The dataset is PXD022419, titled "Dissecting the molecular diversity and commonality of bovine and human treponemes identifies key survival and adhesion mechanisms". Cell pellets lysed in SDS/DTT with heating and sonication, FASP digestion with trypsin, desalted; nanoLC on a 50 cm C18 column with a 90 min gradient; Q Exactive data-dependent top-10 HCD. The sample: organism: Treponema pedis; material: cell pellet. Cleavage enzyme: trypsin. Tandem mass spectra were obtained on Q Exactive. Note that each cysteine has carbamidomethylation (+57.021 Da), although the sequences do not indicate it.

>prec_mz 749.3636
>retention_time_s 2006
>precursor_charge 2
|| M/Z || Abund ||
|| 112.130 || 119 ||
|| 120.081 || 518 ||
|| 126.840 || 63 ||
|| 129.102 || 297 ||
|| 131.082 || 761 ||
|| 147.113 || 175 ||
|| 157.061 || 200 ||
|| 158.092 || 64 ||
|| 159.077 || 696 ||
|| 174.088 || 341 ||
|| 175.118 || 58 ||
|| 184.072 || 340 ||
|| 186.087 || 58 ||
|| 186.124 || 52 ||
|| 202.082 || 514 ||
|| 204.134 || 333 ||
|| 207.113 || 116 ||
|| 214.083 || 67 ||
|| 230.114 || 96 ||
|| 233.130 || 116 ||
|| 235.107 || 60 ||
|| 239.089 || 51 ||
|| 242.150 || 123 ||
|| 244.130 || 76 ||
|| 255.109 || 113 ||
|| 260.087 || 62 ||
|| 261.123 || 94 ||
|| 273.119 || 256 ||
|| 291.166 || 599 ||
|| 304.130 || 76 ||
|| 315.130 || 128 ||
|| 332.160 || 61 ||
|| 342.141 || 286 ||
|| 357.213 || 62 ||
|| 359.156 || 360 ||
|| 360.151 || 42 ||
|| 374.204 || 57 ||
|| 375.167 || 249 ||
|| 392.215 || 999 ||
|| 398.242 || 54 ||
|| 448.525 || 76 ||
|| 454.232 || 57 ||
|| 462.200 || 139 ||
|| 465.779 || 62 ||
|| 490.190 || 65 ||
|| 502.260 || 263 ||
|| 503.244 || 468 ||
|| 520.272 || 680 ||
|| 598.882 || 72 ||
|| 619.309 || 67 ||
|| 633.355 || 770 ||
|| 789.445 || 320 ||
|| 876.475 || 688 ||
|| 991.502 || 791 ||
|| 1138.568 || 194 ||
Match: SANSFDSGVIQTSGK
Probability correct: 99%
Intensity explained: 87% | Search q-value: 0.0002 | Source protein: Arginine dihydrolase ArgZ/ArgE-like C-terminal second subdomain domain-containing protein (TPE_0504, S5ZSD7)
Peak annotations: [(392.215, "y_4"), (991.502, "y_10"), (633.355, "y_6"), (131.082, "a_2"), (159.077, "b_2"), (876.475, "y_9"), (520.272, "y_5"), (291.166, "y_3"), (120.081, "imm F"), (202.082, "internal NS"), (503.244, "y_5-NH3"), (359.156, "internal DSGV"), (174.088, "internal NS-CO"), (184.072, "internal NS-H2O"), (204.134, "y_2"), (789.445, "y_8"), (129.102, "y_1-H2O"), (342.141, "b_4-H2O"), (502.260, "y_5-H2O"), (273.119, "b_3"), (1138.568, "y_11"), (147.113, "y_1"), (242.150, "internal IQ"), (207.113, "internal SF-CO"), (255.109, "b_3-H2O"), (230.114, "internal QT"), (244.130, "internal SGV"), (490.190, "b_5-NH3"), (158.092, "internal AN-CO"), (260.087, "internal DSG"), (357.213, "internal SGVI"), (235.107, "internal SF"), (186.087, "internal AN"), (374.204, "y_4-H2O"), (398.242, "internal GVIQ"), (186.124, "y_2-H2O"), (360.151, "b_4")]